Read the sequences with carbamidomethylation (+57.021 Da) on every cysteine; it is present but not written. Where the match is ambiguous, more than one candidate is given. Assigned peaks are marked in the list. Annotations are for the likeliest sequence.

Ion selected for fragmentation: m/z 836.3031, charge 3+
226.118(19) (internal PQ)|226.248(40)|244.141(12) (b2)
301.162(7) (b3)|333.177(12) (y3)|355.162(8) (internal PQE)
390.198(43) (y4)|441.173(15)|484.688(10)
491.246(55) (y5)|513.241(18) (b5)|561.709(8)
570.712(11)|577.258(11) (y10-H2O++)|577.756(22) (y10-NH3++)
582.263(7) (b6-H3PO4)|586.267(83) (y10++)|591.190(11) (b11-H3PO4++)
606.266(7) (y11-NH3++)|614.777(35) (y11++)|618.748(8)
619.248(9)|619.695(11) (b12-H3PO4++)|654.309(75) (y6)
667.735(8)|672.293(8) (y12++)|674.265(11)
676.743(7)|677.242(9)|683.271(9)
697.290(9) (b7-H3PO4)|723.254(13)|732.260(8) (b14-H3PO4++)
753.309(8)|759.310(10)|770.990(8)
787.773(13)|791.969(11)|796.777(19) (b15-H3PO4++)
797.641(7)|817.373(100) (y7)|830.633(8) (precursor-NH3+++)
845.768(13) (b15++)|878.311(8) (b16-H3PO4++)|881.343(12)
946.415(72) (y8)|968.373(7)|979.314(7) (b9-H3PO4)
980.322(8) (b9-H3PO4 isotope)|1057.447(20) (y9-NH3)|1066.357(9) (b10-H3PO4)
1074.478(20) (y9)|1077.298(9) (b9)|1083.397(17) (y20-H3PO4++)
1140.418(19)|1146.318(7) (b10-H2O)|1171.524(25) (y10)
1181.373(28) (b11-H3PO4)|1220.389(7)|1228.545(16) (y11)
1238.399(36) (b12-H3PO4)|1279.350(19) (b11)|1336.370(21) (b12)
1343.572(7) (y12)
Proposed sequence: RSGPDS[+79.9663]DS[+79.9663]DSDGPQEYYTGGEK 98%
Modified residues: phosphorylation on S6 and phosphorylation on S8
Formula: C95H141N27O49P2
Mass error: +1.1 ppm
Share of listed intensity explained: 78%
Order not fixed by the main ion series: R1-S2, P4-D5, S6-D9, G20-K22

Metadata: Organism: Arabidopsis thaliana. The sample: strain: Col-0; genotype: wild type; material: root; treatment: abscisic acid (ABA); dose: 50 µM; time: 0 min; extract: phosphopeptide enrichment (HAMMOC). The digest was prepared with trypsin. Precursors were fragmented using HCD; instrument: Q Exactive.